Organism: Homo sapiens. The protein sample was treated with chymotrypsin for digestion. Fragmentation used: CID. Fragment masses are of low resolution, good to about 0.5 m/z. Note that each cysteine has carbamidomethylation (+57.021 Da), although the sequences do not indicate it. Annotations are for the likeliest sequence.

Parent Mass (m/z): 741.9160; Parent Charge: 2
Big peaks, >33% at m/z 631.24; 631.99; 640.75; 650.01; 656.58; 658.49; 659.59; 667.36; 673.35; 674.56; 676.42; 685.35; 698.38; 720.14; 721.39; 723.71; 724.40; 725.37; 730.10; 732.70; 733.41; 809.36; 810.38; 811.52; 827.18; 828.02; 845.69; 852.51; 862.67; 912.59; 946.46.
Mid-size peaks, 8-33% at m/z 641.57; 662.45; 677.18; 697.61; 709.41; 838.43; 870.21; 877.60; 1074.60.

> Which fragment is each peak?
[(631.24, "y6"), (946.46, "y9 +PSM"), (1074.60, "y10 +K"), (852.51, "b8")]

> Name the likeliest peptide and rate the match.
IPVVKPSMPETTAL [high]

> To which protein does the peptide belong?
Glycerol kinase (GK, P32189), residues 450 to 463.

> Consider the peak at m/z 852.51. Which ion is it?
The ion b8 gives the peak at m/z 852.51; it corresponds to the first 8 residues (IPVVKPSM), charge 1+.

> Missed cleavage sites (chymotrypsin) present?
No missed cleavages.

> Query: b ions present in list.
b8.